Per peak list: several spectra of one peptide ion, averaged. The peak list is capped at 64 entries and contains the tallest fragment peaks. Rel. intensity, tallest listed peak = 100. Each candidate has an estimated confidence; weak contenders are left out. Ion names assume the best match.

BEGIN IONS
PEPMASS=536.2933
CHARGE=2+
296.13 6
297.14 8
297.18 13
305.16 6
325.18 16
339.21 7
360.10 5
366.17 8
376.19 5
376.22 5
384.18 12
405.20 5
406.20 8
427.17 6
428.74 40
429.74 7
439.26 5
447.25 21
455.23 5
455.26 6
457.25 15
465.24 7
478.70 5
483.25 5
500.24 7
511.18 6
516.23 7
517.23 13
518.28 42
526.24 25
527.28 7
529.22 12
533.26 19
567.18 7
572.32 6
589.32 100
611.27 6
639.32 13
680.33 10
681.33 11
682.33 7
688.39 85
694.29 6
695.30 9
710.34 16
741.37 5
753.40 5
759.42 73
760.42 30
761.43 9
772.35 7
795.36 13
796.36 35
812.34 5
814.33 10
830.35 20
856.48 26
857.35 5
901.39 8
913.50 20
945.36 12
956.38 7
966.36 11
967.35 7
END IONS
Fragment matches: 376.22 (y3 +QTK), 447.25 (y4 +A), 518.28 (y5 +A), 589.32 (y6 +A), 688.39 (y7 +V), 759.42 (y8 +A), 856.48 (y9 +P), 428.74 (y9²⁺), 913.50 (y10 +G), 457.25 (y10²⁺), 384.18 (b5), 483.25 (b6 +V), 366.17 (b5-H2O), 465.24 (b6-H2O), 455.26 (a6), 527.28 (precursor-H2O²⁺), 325.18 (int(GPAV)), 760.42 (y8 isotope), 761.43 (y8 2nd isotope)
What it could be:
1. SAGPAVAAAQTK (0.99)
Theoretical neutral mass: 1070.5720 Da; Bonds covered: 8 of 11; Order not shown by the fragments: S1-A2, Q10-K12

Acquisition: Sample source (organism): Zea mays. Fragmentation type: CID.